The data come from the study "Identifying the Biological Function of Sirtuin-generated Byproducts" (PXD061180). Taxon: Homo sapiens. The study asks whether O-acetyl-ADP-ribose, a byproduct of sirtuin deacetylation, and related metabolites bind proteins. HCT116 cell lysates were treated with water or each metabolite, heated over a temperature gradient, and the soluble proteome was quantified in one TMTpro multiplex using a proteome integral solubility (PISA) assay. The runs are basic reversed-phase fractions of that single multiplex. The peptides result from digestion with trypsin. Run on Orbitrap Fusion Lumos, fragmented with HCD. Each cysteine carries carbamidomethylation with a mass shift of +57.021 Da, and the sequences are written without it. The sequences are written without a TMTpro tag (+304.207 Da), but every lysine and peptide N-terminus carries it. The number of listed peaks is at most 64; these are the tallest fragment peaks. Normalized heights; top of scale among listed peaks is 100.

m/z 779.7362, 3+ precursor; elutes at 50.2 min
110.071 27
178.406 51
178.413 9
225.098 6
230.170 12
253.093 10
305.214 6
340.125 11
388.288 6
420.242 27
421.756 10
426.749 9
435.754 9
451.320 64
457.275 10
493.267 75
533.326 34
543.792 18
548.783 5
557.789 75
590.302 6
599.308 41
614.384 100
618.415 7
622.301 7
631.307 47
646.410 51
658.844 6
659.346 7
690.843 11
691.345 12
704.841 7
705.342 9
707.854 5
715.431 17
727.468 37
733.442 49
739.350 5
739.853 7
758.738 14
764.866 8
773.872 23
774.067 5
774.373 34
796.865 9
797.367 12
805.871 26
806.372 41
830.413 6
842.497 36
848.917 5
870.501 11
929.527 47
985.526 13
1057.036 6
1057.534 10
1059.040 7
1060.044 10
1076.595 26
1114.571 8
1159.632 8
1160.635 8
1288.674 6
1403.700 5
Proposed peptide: DLISHDEM[Oxidation]FSDIYK
Conf.: high
Modified residues: oxidation on M8; Calculated monoisotopic mass: 2336.1855 Da; Mass error: +0.5 ppm; Explained intensity: 75%; Bond coverage: 13 of 13; Protein's organism: Homo sapiens
Fragment assignments:
110.071 → Imm-H
225.098 → internal SH
253.093 → internal HD
305.214 → whole tag
340.125 → internal SHD
420.242 → b1
426.749 → b5-18^2
435.754 → b5^2
451.320 → y1
493.267 → b6^2
533.326 → b2
548.783 → b7-18^2
557.789 → b7^2
614.384 → y2
618.415 → a3
622.301 → b8-18^2
631.307 → b8^2
646.410 → b3
704.841 → b9^2
705.342 → b9^2 isotope
715.431 → b4-18
727.468 → y3
733.442 → b4
739.350 → b10-18^2
739.853 → b10-18^2 isotope
774.067 → precursor-17^3
796.865 → b11-18^2
797.367 → b11-18^2 isotope
805.871 → b11^2
806.372 → b11^2 isotope
842.497 → y4
870.501 → b5
929.527 → y5
985.526 → b6
1076.595 → y6
1114.571 → b7
1159.632 → y7-64
1160.635 → y7-64 isotope
1288.674 → y8-64
1403.700 → y9-64